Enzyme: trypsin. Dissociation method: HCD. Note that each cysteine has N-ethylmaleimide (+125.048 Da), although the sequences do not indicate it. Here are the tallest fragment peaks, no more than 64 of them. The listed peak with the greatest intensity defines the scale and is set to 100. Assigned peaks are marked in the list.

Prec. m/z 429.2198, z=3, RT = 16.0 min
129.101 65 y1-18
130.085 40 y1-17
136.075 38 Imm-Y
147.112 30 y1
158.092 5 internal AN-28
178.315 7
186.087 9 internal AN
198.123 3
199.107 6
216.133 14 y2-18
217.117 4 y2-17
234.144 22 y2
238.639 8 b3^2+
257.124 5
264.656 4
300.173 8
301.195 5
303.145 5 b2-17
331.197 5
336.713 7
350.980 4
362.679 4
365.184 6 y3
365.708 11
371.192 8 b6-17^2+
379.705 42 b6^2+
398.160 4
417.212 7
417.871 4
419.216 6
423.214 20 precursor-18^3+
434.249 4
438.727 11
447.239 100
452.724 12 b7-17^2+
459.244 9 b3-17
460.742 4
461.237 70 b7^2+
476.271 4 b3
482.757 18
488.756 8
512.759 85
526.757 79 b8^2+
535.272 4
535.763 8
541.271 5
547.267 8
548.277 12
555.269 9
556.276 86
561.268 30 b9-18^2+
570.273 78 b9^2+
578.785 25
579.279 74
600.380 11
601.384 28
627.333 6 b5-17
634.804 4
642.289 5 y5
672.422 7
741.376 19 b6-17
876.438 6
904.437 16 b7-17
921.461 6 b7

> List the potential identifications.
#1 YRRPANYMSK, very high

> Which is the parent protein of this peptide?
Pyrimidine-specific carbamoyl phosphate synthase-aspartate carbamoyl transferase (Rt10032_c01g0469, A0A511K7X6, Rhodotorula toruloides), residues 1504 to 1513; the same sequence is also encoded elsewhere (other genes: 3).

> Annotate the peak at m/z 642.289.
Ion: y5. m/z: 642.289. Corresponds to the last 5 residues (NYMSK), charge 1+.

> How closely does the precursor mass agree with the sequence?
The theoretical m/z is 429.2205, which gives an error of -1.7 ppm.

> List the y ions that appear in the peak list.
y1, y2, y3 and y5.